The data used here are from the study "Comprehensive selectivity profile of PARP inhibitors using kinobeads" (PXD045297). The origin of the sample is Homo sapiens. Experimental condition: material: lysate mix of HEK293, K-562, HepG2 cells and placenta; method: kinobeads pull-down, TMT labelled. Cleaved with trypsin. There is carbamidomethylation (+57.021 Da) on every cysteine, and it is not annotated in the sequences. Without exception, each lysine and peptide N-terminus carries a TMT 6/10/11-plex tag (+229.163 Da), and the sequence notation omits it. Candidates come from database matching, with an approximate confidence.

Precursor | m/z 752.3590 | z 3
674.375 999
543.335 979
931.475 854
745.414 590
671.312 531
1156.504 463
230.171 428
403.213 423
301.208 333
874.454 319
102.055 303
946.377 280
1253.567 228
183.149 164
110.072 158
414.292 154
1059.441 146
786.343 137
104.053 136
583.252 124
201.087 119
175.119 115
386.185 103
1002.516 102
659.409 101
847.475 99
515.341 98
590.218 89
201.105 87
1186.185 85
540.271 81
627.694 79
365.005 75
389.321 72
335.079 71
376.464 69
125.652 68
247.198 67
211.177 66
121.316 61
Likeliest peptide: AIEMAEGAPPLCDMHPMR - 0.99
Molecular formula: C92[13C]4H156N25[15N]O28S4
Share of listed intensity explained: 85%
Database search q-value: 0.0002
Measured neutral mass: 2254.055 Da
Cleavage: one end was not made by the enzyme
Peaks accounted for: E immonium at 102.055; M immonium at 104.053; H immonium at 110.072; y(1) at 175.119; AE internal at 201.087; cleaved tag at 230.171; b(1) at 301.208; y(3)-NH3 at 386.185; y(3) at 403.213; b(2) at 414.292; a(3) at 515.341; y(4) at 540.271; b(3) at 543.335; PPLCD internal at 583.252; y(5) at 671.312; b(4) at 674.375; b(5) at 745.414; y(6) at 786.343; b(6) at 874.454; b(7) at 931.475; y(7) at 946.377; b(8) at 1002.516; y(9) at 1156.504; y(10) at 1253.567